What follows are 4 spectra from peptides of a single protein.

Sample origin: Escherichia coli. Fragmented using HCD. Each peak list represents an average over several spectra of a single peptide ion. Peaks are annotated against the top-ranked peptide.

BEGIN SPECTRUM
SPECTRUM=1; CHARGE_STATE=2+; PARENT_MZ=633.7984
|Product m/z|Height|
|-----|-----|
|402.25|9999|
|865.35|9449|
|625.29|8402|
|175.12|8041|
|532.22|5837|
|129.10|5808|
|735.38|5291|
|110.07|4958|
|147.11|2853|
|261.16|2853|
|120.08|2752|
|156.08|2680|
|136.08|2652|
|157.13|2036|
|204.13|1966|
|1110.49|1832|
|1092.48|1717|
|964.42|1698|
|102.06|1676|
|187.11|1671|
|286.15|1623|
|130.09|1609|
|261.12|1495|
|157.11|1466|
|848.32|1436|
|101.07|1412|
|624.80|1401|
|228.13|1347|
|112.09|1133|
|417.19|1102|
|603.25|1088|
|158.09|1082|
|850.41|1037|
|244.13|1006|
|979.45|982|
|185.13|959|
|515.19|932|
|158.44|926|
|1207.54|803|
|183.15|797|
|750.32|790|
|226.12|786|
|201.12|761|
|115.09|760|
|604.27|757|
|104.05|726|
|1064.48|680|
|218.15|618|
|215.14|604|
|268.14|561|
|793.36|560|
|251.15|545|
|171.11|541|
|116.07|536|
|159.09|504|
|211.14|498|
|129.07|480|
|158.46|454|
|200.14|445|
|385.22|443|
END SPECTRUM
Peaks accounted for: 402.25 is y3, 865.35 is b7, 625.29 is parent-NH3++, 175.12 is y1, 532.22 is b4, 735.38 is y6, 120.08 is imm(F), 1110.49 is y9, 1092.48 is b9, 964.42 is b8, 102.06 is imm(E), 286.15 is y2-NH3, 157.11 is y1-H2O, 848.32 is b7-NH3, 101.07 is imm(Q), 624.80 is parent-H2O++, 228.13 is int VQ, 112.09 is imm(R-NH3), 417.19 is b3, 603.25 is b5, 158.09 is y1-NH3, 850.41 is y7, 979.45 is y8, 515.19 is b4-NH3, 750.32 is b6, 104.05 is imm(M), 1064.48 is a9, 200.14 is int VQ-CO, 385.22 is y3-NH3
Possible sequences: {"RMEDAFDVQR": "99%"}

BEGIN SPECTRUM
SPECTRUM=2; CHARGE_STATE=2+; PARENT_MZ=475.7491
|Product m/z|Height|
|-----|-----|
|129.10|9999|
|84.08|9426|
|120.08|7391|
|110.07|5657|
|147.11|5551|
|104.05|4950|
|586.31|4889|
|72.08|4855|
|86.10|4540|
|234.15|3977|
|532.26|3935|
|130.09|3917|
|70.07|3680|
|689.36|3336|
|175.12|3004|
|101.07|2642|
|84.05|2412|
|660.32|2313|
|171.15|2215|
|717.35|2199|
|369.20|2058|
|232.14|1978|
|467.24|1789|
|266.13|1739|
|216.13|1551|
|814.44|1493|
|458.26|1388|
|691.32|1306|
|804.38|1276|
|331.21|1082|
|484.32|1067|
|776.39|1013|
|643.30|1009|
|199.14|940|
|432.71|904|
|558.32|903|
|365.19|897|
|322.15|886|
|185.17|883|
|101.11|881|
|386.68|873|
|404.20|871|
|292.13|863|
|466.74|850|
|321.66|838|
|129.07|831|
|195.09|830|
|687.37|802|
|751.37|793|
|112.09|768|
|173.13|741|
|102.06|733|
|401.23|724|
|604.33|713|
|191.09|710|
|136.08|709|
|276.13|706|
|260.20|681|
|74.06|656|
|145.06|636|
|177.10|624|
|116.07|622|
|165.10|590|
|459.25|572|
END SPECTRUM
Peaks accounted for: 129.10 is y1-H2O, 84.08 is imm(K-NH3), 147.11 is y1, 104.05 is imm(M), 586.31 is b5, 86.10 is imm(L/I), 234.15 is y2, 130.09 is y1-NH3, 689.36 is a6, 101.07 is imm(Q), 84.05 is imm(Q-NH3), 717.35 is b6, 467.24 is parent-NH3++, 216.13 is y2-H2O, 458.26 is b4, 804.38 is b7, 776.39 is a7, 558.32 is a5, 365.19 is y3, 101.11 is imm(K), 466.74 is parent-H2O++, 112.09 is imm(R-NH3), 401.23 is b3
Possible sequences: {"RMLGQMSK": "99%"}

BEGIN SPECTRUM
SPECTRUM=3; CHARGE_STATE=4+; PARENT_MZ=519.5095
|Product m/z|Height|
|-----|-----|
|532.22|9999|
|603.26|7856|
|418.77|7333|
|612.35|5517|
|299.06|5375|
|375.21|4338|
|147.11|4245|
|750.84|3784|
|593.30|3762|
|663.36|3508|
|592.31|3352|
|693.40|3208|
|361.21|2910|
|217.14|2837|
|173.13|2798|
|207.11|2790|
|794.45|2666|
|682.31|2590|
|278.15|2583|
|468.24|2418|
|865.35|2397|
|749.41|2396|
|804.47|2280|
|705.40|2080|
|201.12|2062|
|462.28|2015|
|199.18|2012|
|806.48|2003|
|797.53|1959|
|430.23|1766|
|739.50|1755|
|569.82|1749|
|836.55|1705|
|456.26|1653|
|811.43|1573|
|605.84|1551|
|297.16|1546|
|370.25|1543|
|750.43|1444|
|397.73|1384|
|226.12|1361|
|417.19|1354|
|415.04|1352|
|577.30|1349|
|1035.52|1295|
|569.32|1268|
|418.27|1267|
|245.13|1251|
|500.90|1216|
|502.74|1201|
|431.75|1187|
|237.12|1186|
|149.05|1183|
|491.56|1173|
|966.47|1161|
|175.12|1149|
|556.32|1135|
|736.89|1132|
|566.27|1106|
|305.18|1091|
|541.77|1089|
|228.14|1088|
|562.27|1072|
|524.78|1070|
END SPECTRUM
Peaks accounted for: 532.22 is b4, 603.26 is b5, 147.11 is y1, 750.84 is b12++, 663.36 is y11++, 682.31 is b11++, 278.15 is y2, 865.35 is b7, 462.28 is y4, 605.84 is y10++, 417.19 is b3, 500.90 is b12+++, 736.89 is y12++, 562.27 is b14+++
Possible sequences: {"RMEDAFDVQRDHLALMK": "99%"}

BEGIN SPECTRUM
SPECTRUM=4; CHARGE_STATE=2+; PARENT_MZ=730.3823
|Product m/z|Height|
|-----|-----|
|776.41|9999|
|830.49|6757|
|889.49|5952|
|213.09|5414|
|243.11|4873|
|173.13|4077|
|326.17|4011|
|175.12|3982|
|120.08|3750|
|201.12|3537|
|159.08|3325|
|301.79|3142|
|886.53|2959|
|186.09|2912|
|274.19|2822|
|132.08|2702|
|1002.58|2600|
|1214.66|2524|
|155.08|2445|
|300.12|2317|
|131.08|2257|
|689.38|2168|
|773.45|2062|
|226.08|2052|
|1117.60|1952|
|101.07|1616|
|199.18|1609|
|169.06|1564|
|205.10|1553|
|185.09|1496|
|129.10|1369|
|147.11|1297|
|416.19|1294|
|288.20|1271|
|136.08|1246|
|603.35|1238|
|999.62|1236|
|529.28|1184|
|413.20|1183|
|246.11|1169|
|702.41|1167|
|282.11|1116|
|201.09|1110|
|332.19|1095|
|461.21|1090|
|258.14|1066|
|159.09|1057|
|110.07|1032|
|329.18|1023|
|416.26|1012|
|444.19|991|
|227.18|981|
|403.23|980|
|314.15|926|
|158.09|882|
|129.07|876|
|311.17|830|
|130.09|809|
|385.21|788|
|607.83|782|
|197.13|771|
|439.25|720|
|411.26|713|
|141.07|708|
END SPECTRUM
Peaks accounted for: 776.41 is y6, 889.49 is y7, 326.17 is int PDL, 175.12 is y1, 159.08 is b2, 1002.58 is y8, 1214.66 is y10, 300.12 is int SPD, 131.08 is a2, 689.38 is y5, 1117.60 is y9, 101.07 is imm(Q), 288.20 is y2, 413.20 is int SPDL, 246.11 is b3, 282.11 is int SPD-H2O, 416.26 is y3, 158.09 is y1-NH3, 607.83 is y10++, 439.25 is int PDLL, 141.07 is b2-H2O
Possible sequences: {"SASPDLLSC[Carbamidomethyl]LQLR": "99%"}

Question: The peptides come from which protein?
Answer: Ribosomal RNA large subunit methyltransferase K/L (rlmL, P75864).

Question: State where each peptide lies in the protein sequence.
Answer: SASPDLLSCLQLR (346-358), RMLGQMSK (531-538), RMEDAFDVQR (624-633), RMEDAFDVQRDHLALMK (624-640).

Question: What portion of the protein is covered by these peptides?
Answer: The sequence coverage is 38 of 702 residues, equal to 5%.